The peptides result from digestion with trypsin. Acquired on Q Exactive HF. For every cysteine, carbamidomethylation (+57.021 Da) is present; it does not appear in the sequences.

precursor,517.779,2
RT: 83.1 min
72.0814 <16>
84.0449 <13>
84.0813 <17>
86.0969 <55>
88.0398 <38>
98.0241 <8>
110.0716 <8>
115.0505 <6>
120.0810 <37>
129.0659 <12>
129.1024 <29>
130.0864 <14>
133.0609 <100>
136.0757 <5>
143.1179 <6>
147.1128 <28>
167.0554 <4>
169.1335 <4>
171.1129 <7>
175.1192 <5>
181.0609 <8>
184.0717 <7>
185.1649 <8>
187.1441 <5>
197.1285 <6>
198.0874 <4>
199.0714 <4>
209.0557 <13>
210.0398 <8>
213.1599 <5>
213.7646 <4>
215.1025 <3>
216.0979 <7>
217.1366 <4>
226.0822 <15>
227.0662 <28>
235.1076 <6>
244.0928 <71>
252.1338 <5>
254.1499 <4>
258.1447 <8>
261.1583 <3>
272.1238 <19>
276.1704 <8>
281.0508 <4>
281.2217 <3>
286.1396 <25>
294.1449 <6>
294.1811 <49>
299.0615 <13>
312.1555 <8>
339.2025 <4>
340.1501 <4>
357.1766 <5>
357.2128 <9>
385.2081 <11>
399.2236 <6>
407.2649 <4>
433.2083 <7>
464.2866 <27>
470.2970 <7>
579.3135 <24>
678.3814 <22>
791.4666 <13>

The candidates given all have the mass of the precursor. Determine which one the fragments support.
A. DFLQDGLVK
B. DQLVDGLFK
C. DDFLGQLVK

DQLVDGLFK, listed as B.

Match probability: 0.99
What each peak is:
- y1, 147.1128
- y2, 294.1811
- y3, 407.2649
- y4, 464.2866
- y5, 579.3135
- y6, 678.3814
- y7, 791.4666
- b2, 244.0928
- b3, 357.1766
- y1-H2O, 129.1024
- y1-NH3, 130.0864
- y2-H2O, 276.1704
- b2-H2O, 226.0822
- b2-NH3, 227.0662
- b3-NH3, 340.1501
- a1, 88.0398
- a2, 216.0979
- int(GL-CO), 143.1179
- int(GL), 171.1129
- int(LV-CO), 185.1649
- int(LV), 213.1599
- int(VD), 215.1025
- int(LF), 261.1583
- int(VDG), 272.1238
- int(DGL), 286.1396
- int(LVDG), 385.2081
- int(DGLF), 433.2083
- imm V, 72.0814
- imm Q-NH3, 84.0449
- imm K-NH3, 84.0813
- imm L/I, 86.0969
- imm F, 120.0810